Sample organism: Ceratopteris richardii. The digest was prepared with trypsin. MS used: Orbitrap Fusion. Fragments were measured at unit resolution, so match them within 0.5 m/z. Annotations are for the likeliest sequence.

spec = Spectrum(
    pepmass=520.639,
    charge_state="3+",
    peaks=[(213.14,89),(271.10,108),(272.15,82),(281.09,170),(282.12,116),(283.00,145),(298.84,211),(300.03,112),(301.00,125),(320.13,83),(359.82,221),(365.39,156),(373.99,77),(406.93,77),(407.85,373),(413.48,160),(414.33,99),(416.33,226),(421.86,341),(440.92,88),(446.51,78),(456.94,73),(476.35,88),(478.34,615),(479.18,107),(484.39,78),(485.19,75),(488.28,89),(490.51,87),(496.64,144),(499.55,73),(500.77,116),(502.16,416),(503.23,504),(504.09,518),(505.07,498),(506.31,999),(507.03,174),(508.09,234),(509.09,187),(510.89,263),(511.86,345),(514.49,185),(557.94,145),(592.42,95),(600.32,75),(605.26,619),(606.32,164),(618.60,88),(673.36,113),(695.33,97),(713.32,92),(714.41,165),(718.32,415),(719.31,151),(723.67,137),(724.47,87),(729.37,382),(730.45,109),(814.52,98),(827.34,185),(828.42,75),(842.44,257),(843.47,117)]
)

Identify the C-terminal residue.
Lysine (K).

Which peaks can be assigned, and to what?
359.82 -> y6++ | 365.39 -> b7++ | 416.33 -> y7++ | 421.86 -> b8++ | 478.34 -> b9++ | 506.31 -> y4 | 592.42 -> b11++ | 605.26 -> y5 | 606.32 -> y5 isotope | 695.33 -> y12++ | 718.32 -> y6 | 719.31 -> y6 isotope | 729.37 -> b7 | 730.45 -> b7 isotope | 842.44 -> b8 | 843.47 -> b8 isotope

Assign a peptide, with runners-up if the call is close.
LGGKPLYILVETEK [secure]

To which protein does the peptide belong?
adenine phosphoribosyltransferase (KP509_06G020500, A0A8T2ULW9), residues 213 to 226.

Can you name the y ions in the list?
y4, y5, y6, y7 and y12.